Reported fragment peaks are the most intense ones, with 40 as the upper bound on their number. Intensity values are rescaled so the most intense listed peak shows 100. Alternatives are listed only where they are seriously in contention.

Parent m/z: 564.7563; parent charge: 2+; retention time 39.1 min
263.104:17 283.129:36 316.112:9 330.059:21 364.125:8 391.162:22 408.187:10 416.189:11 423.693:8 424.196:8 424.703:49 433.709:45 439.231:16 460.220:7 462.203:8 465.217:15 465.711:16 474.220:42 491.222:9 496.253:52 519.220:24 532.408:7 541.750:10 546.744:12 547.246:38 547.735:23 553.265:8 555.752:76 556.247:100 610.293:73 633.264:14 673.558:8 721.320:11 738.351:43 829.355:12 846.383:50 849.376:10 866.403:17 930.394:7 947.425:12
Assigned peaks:
- 283.129: y2
- 439.231: y3
- 496.253: y4
- 610.293: y5
- 738.351: y6
- 866.403: y7
- 433.709: y7^2
- 491.222: y8^2
- 263.104: b2
- 391.162: b3
- 519.220: b4
- 633.264: b5
- 846.383: b7
- 423.693: b7^2
- 947.425: b8
- 474.220: b8^2
- 721.320: y6-NH3
- 849.376: y7-NH3
- 424.703: y7-H2O^2
- 829.355: b7-NH3
- 930.394: b8-NH3
- 465.217: b8-H2O^2
- 465.711: b8-NH3^2
- 555.752: p-H2O^2
- 556.247: p-NH3^2
- 424.196: b7^2 13C
Sequences that fit:
1. FDQQNGRTY (confidence 99%)
Modified residues: none
Molecular formula: C48H69N15O17
Mass error: -1.4 ppm
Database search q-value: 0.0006
Species: Homo sapiens
Measured neutral mass: 1127.498 Da

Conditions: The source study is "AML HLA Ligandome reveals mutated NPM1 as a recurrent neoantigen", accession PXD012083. This sample is of Homo sapiens origin. No protease step here; the peptides were measured undigested. The fragmentation method was CID.